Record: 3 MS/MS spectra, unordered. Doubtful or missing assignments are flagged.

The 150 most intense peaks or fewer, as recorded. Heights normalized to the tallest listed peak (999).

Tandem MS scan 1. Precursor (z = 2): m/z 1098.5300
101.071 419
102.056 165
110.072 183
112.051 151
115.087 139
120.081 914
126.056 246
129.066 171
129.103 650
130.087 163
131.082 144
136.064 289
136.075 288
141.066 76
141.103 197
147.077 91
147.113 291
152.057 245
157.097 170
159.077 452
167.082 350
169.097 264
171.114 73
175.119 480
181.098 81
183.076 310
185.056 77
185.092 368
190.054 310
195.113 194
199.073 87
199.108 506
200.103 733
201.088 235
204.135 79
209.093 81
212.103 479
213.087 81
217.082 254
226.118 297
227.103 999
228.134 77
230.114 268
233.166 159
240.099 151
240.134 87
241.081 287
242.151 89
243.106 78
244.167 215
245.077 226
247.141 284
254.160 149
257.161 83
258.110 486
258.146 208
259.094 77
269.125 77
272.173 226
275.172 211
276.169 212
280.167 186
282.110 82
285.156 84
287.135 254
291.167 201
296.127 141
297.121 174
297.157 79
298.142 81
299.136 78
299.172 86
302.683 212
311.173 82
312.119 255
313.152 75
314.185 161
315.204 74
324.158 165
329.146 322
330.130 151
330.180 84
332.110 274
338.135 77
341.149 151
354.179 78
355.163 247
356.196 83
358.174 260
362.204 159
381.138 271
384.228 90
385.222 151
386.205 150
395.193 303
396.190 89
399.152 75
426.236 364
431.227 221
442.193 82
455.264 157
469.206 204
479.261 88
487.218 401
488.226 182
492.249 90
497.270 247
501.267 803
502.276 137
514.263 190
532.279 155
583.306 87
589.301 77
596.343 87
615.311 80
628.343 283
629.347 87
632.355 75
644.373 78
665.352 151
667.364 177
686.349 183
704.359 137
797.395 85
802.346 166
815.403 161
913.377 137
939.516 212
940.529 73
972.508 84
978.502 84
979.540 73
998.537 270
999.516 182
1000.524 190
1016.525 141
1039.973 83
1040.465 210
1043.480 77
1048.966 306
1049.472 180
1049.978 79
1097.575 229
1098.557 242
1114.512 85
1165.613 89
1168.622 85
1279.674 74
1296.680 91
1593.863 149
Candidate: ASAQEPSIQAVALQATTS[Phospho]ASGK, probability 0.90; else ASAQEPSIQAVALQATT[Phospho]SASGK, probability 0.05
Too few site-determining ions to place the modification firmly.
Elemental formula: C88H151N26O37P
Precursor error: -0.8 ppm
Peak identities (first sequence):
147.113 y1
204.135 y2
291.167 y3
362.204 y4
1043.480 y10
1114.512 y11
159.077 b2
230.114 b3
358.174 b4
487.218 b5
129.103 y1-H2O
130.087 y1-NH3
431.227 y5-H3PO4
532.279 y6-H3PO4
704.359 y8-H3PO4
913.377 y9-NH3
141.066 b2-H2O
212.103 b3-H2O
341.149 b4-NH3
469.206 b5-H2O
131.082 a2
330.180 a4
101.071 Q immonium
102.056 E immonium
488.226 b5 M+1

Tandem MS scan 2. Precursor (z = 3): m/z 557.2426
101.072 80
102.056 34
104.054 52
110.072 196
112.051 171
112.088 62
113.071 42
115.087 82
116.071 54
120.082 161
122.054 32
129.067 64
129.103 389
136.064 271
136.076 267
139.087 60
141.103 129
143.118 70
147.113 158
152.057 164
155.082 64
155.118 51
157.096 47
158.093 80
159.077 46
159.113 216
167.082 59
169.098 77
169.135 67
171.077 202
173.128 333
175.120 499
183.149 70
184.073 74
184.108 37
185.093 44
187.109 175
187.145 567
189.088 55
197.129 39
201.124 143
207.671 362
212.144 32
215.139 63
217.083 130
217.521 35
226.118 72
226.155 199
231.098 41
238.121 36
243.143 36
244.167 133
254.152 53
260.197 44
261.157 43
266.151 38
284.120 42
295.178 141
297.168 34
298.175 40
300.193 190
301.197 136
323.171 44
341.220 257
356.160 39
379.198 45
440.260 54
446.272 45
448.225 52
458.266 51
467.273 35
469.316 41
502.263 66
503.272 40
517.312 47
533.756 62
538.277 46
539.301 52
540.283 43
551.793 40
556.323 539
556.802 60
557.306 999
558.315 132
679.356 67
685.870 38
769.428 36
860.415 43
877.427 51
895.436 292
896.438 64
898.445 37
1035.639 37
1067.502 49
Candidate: TDS[Phospho]VMSAENADKPPK, probability 0.45; else TDSVMS[Phospho]AENADKPPK, probability 0.40
Too few site-determining ions to place the modification firmly.
Peak identities (first sequence):
147.113 y1
244.167 y2
341.220 y3
469.316 y4
769.428 y7
217.083 b2
129.103 y1-H2O
226.155 y2-H2O
189.088 a2
102.056 E immonium
104.054 M immonium

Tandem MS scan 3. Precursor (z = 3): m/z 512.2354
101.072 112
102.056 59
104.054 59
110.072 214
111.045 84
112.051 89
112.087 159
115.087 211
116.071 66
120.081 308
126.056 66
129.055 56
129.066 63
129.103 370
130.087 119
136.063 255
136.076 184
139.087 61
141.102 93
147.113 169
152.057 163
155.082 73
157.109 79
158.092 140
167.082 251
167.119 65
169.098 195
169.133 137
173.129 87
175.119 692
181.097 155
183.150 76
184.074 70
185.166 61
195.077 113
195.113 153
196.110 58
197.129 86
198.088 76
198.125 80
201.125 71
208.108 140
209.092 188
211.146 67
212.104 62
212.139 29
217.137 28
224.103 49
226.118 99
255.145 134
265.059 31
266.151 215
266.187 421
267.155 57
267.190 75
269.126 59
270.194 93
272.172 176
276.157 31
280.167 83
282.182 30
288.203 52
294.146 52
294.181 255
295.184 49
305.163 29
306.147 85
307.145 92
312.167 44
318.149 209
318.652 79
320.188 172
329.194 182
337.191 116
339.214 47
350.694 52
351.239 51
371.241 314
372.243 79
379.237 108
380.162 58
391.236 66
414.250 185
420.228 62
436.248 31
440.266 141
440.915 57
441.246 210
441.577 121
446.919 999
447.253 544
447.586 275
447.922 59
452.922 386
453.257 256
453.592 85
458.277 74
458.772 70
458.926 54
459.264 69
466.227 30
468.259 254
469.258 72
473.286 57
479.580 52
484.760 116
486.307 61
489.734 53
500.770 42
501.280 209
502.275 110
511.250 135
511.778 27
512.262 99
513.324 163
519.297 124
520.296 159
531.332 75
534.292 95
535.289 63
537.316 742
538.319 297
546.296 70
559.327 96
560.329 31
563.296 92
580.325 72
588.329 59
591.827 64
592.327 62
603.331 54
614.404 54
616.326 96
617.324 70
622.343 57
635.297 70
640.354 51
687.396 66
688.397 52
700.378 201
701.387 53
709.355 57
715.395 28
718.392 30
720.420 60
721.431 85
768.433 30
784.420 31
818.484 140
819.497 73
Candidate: RLS[Phospho]SGRPYS[Phospho]VPR, probability 0.55; else RLSS[Phospho]GRPYS[Phospho]VPR, probability 0.35
Too few site-determining ions to place the modification firmly.
Peak identities (first sequence):
175.119 y1
272.172 y2
371.241 y3
270.194 b2
157.109 y1-H2O
158.092 y1-NH3
255.145 y2-NH3
440.266 y4-H3PO4
603.331 y5-H3PO4
700.378 y6-H3PO4
350.694 y6-H3PO4 2+
500.770 y9-H3PO4 2+
339.214 b3-H3PO4
320.188 b6-H3PO4 2+
479.580 p-H3PO4 3+
112.087 R-NH3 immonium
136.076 Y immonium
372.243 y3 M+1
701.387 y6-H3PO4 M+1

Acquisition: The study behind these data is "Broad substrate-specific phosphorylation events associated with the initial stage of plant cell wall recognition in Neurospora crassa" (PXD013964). Sample from Neurospora crassa. Proteolytic enzyme: trypsin. Instrument of acquisition: Q Exactive.